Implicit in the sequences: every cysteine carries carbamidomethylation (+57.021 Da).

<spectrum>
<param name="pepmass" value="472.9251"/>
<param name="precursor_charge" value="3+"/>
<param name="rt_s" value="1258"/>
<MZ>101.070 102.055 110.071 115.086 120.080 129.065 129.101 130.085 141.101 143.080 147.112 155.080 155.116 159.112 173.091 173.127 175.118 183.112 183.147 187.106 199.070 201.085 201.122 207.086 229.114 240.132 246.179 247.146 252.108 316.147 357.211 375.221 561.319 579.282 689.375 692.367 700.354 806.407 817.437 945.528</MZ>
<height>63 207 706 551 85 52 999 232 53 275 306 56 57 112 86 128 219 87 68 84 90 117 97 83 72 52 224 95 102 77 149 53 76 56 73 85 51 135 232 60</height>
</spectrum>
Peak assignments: {"y(1) +K": 147.112, "y(2) +V": 246.179, "y(3) +E": 375.221, "y(5) +SV": 561.319, "y(7) +GA": 689.375, "y(9) +GA": 817.437, "y(10) +K": 945.528, "b(2) +AA": 143.080, "y(1)-H2O": 129.101, "y(1)-NH3": 130.085, "y(3)-H2O": 357.211, "a(2)": 115.086, "int(SVE)": 316.147, "Imm-E": 102.055}
Peptide call: AAESLKGAGASVEVK, probability 99%
Chemical formula: C60H105N17O22 | Precursor mass error: -6.0 ppm | Backbone bonds with an ion: 8 of 14 | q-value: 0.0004 | Measured neutral mass: 1415.753 Da | Residues the ladder does not order: E3-L5, G7-A8, G9-A10, S11-V12

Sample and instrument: Source organism: Streptomyces coelicolor A3(2). For digestion, trypsin was used. Which instrument and fragmentation? Q Exactive and HCD.